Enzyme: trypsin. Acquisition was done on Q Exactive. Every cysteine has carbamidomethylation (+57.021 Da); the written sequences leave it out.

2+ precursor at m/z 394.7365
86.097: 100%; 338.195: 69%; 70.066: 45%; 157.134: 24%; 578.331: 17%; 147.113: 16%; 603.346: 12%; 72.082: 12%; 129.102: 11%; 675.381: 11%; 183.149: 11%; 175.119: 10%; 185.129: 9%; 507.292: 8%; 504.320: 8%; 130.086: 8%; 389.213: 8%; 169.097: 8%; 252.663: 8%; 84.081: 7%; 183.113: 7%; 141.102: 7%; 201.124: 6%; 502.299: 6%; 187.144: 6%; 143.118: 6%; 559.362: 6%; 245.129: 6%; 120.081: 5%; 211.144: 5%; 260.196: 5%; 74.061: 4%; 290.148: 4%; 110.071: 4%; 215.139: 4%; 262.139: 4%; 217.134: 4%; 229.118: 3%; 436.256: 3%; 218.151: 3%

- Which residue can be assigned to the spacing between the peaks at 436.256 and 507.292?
  The observed gap, 71.036, agrees with the residue mass of alanine (A), 71.037.

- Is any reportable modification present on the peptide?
  No.

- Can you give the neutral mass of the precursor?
  From (m/z − 1.00728) × 2 we get 787.458 Da.

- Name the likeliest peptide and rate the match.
  LPAAFAAK
Assignment confidence: 99%

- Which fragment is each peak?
  y1	147.113
y2	218.151
y4	436.256
y5	507.292
y6	578.331
y7	675.381
y7++	338.195
b2	211.144
y1-H2O	129.102
y1-NH3	130.086
y2-NH3	201.124
a2	183.149
int PA-CO	141.102
int PA	169.097
int AAF	290.148
immonium P	70.066
immonium K-NH3	84.081
immonium L/I	86.097
immonium F	120.081

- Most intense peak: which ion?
  The peak at m/z 86.097 is immonium L/I: the immonium ion of leucine or isoleucine.

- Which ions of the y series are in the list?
  y1, y2, y4, y5, y6 and y7.

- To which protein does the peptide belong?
  L,D-TPase catalytic domain-containing protein (EHO51_14930, A0A3G8M7N9, Methylocystis rosea), residues 181 to 188; the same sequence is also encoded elsewhere (other genes: 1).